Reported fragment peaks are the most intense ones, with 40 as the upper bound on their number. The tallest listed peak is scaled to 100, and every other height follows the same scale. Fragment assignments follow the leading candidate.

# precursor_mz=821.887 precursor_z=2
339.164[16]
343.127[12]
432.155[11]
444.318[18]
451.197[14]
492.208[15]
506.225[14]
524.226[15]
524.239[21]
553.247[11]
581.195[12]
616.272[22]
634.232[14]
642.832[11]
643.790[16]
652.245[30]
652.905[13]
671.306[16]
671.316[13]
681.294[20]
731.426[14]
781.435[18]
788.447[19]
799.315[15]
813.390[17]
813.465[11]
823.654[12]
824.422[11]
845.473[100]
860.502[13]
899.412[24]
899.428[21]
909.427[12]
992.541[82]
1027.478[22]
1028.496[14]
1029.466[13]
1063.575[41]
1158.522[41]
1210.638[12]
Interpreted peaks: y9 1158.522, y7 899.412, y8 1027.478, b5 616.272, y4 524.239, y10(2+) 643.790, b3-18 339.164, y5 671.306, y4-18 506.225
Peptide call: ELNQMQDLFTEM[Oxidation]K
Match probability: 0.90
PTMs: oxidation on M12 | Chemical formula: C69H111N17O25S2 | Theoretical neutral mass: 1641.7378 Da | Intensity explained: 23% | Bond coverage: 6 of 12 | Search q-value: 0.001 | Protein match: Uncharacterized protein (NEF87_004051, A0ABY6HWK5) | Location: 294-306 | Taxon: Candidatus Lokiarchaeum | Neutral mass: 1641.759 Da

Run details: The specimen is from Candidatus Lokiarchaeum ossiferum. Conditions of this sample: material: formaldehyde-crosslinked cell lysate; treatment: anti-Lokiactin antibody pull-down; extract: immunoprecipitation, on-bead digest. Proteins were digested with trypsin. Note that the instrument was timsTOF HT.